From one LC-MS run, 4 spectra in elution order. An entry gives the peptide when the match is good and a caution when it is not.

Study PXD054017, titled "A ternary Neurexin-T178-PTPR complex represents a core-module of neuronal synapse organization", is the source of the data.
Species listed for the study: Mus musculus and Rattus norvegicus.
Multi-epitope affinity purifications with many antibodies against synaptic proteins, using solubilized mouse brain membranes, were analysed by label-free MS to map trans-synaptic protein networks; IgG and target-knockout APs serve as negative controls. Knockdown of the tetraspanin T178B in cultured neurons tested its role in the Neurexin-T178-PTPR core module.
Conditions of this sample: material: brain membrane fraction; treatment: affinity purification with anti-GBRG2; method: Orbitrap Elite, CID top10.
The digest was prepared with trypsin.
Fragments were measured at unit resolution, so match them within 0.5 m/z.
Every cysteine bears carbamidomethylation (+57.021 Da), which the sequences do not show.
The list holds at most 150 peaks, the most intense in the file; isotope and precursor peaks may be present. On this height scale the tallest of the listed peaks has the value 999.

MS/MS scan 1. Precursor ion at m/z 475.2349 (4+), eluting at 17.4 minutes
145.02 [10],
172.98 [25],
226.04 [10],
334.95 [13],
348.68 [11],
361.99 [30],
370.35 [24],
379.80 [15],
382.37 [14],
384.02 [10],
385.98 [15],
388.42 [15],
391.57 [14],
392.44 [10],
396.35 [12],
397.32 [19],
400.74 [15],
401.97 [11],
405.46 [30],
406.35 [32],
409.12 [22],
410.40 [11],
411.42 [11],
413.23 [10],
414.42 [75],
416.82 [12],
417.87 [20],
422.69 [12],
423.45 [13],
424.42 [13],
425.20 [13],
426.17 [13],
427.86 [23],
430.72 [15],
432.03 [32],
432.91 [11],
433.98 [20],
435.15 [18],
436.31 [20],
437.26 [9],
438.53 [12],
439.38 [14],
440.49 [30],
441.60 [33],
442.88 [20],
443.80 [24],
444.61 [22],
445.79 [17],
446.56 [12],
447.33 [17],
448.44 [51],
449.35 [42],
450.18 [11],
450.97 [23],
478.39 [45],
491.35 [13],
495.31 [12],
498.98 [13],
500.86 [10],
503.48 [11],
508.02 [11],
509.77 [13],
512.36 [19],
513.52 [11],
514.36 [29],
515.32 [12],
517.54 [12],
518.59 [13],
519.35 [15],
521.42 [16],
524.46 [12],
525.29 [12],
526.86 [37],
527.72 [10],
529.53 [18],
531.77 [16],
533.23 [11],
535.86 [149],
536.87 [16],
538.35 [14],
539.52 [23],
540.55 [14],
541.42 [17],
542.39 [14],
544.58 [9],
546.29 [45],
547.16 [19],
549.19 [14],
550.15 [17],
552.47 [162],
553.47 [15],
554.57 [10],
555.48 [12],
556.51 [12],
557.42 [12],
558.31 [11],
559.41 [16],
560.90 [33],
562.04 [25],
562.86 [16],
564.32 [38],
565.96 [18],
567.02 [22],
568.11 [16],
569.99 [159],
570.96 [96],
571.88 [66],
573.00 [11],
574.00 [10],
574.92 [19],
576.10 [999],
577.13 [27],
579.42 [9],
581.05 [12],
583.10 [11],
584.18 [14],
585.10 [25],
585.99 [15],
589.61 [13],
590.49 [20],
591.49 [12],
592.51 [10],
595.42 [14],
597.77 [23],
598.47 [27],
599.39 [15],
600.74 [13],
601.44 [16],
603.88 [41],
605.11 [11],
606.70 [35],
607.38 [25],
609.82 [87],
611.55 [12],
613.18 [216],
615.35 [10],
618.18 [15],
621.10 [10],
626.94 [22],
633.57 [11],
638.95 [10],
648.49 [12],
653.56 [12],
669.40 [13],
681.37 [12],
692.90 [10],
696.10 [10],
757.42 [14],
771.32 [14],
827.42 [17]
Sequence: ATANRN[+0.9840]QADGAGTAHVSAGK [0.45] or ATANRNQ[+0.9840]ADGAGTAHVSAGK [0.20] or ATAN[+0.9840]RNQADGAGTAHVSAGK [0.20] or ATANRNQADGAGTAHVSAGK via the M+1 peak [0.10]
Precursor neutral mass: 1896.910 Da
Fragment ions under the best match:
y18 3+: 576.10
y17 3+: 552.47
y18-H2O 3+: 569.99
y12 2+: 535.86
y19 3+: 609.82
y11 2+: 478.39
b5: 514.36
y6: 598.47
b2: 172.98
b5 13C: 515.32

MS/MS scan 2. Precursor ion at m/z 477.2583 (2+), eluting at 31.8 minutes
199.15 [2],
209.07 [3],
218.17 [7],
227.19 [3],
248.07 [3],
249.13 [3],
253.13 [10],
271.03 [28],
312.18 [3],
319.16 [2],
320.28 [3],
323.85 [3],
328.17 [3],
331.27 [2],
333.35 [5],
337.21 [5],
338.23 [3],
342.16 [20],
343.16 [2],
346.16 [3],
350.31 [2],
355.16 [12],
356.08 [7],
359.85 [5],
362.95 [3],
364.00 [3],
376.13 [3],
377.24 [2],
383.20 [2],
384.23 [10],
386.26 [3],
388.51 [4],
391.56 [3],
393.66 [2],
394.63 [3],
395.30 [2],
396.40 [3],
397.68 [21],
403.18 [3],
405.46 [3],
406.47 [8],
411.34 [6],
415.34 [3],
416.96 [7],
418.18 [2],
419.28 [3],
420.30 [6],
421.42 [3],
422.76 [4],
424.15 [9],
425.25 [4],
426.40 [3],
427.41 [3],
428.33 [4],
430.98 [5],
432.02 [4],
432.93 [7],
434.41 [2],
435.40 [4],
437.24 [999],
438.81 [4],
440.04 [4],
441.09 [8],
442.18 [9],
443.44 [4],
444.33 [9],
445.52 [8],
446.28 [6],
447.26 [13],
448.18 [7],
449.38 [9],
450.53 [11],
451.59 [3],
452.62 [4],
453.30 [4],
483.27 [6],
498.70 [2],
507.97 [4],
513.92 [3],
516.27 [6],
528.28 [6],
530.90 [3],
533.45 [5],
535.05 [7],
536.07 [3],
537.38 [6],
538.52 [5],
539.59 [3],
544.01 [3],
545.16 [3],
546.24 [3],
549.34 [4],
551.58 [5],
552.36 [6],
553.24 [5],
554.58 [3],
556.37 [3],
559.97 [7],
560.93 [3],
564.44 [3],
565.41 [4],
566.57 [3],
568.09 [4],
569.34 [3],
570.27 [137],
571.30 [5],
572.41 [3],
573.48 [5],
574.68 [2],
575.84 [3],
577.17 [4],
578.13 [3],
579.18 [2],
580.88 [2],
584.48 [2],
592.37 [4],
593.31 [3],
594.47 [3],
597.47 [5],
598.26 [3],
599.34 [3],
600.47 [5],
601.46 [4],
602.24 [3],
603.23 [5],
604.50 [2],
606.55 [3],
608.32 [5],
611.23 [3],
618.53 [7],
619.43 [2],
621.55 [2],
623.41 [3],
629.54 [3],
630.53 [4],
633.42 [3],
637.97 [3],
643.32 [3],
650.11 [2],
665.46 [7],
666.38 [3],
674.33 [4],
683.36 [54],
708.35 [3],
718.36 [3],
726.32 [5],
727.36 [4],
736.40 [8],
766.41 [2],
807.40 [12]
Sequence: [+27.9949]-IEISQHAK [0.85]
Formula: C41H68N12O14
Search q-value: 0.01
Precursor neutral mass: 952.502 Da
Fragment ions:
y5: 570.27
y6: 683.36
b2: 271.03
y7-H2O 2+: 397.68
y5 13C: 571.30

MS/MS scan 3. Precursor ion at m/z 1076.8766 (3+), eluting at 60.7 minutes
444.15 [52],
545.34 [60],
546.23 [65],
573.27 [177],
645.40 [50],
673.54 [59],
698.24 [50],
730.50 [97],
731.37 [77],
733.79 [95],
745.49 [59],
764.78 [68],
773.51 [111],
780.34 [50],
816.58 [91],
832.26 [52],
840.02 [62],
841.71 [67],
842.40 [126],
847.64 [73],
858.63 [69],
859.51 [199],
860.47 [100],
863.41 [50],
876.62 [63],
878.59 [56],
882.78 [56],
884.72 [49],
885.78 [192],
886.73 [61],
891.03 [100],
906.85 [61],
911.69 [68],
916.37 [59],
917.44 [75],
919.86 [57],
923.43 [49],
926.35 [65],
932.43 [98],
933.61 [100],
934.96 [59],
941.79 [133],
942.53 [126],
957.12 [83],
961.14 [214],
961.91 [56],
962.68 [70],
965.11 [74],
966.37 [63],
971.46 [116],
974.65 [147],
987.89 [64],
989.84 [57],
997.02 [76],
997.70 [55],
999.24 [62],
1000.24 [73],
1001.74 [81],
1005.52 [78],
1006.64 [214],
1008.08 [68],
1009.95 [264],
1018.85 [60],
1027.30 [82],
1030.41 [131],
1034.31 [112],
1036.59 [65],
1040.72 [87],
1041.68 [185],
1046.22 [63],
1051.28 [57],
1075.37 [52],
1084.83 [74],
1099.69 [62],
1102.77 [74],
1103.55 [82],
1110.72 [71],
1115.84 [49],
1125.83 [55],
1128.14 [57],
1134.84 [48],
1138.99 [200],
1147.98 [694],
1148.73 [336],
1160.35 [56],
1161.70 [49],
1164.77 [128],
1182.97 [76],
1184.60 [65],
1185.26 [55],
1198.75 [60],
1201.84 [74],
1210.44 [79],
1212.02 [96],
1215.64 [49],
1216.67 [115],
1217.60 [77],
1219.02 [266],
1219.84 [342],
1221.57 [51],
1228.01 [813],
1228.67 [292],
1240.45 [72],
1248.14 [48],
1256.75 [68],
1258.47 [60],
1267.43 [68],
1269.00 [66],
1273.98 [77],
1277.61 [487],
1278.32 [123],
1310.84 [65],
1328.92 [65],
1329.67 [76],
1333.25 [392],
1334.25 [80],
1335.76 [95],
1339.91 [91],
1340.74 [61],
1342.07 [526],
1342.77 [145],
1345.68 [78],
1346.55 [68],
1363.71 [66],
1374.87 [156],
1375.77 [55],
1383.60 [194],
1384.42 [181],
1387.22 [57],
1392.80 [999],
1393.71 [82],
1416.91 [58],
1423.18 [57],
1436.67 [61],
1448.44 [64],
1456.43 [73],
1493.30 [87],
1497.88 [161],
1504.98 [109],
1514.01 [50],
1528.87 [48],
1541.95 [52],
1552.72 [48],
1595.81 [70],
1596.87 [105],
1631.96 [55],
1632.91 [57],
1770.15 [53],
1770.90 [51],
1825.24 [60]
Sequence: SIDKTEVCPWEIHSQ[+0.9840]SLLEDENRLISK via the M+1 peak [0.80] or SIDKTEVCPWEIHSQSLLEDEN[+0.9840]RLISK via the M+1 peak [0.05]
From protein: Metabotropic glycine receptor (Gpr158, Q8C419)
Precursor neutral mass: 3227.608 Da (M+1 peak)
Fragment ions under the best match:
y23 2+: 1392.80
y20 2+: 1228.01
y19 2+: 1147.98
y22 2+: 1342.07
y21 2+: 1277.61
y22-H2O 2+: 1333.25
y25 3+: 1009.95
b17 2+ or y17 2+: 1006.64
y7: 859.51
y15 2+: 885.78
b25 2+: 1497.88
y8: 974.65
b9: 1030.41
b14 2+ or y7-NH3: 842.40
y10: 1216.67
y13 2+ or b7: 773.51
y7 13C: 860.47
y6: 730.50
y9: 1103.55
b11: 1345.68
y10 13C: 1217.60
y11: 1329.67
b13: 1595.81
b11 13C: 1346.55
y18 2+: 1099.69
b5: 545.34
y12: 1416.91
b4: 444.15

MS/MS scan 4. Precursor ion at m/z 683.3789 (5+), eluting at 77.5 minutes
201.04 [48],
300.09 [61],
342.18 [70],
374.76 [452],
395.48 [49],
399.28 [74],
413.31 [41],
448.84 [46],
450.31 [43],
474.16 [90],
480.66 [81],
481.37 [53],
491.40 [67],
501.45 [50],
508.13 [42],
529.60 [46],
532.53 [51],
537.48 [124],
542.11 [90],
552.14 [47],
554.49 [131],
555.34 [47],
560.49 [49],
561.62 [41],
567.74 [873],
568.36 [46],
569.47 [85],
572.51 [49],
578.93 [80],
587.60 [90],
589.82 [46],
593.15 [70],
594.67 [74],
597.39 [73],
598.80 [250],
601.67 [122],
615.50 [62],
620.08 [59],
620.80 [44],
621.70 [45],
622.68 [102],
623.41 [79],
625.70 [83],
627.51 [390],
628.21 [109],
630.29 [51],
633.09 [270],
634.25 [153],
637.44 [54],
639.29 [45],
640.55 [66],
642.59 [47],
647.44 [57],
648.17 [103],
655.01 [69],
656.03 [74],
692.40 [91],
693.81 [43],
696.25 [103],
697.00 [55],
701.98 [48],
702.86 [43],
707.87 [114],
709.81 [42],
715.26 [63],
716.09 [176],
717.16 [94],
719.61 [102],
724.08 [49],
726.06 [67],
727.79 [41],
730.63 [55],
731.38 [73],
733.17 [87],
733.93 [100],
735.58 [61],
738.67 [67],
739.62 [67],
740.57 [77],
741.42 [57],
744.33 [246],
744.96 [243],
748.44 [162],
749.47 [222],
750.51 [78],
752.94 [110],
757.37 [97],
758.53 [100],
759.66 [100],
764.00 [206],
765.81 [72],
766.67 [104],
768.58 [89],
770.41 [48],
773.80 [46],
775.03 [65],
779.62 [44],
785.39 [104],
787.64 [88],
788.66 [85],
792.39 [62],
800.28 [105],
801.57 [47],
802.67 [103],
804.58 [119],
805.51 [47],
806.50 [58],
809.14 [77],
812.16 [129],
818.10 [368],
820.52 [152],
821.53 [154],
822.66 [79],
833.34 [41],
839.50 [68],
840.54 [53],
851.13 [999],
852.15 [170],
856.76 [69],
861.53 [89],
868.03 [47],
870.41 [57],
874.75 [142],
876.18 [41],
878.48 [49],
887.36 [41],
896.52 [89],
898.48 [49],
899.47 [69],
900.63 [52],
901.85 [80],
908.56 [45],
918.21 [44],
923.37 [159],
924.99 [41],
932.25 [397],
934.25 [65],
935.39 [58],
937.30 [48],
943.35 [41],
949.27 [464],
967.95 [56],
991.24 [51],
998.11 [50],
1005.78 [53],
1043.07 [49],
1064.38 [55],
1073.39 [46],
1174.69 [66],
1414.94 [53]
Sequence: DLLGPTVSLTQAAFTPVPVDTSQIVLPPHLER via the M+1 peak [0.99]
Formula: C155H251N39O47
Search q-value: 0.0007
Precursor neutral mass: 3411.858 Da (M+1 peak)
Fragment ions:
y15 2+: 851.13
y17 2+: 949.27
y6 2+: 374.76
y19 3+: 716.09
y6: 748.44
y4: 554.49
y13 2+: 752.94
b7: 696.25
y14 2+: 802.67
y7: 861.53
b9: 896.52
b6: 597.39
b3: 342.18
y4 13C: 555.34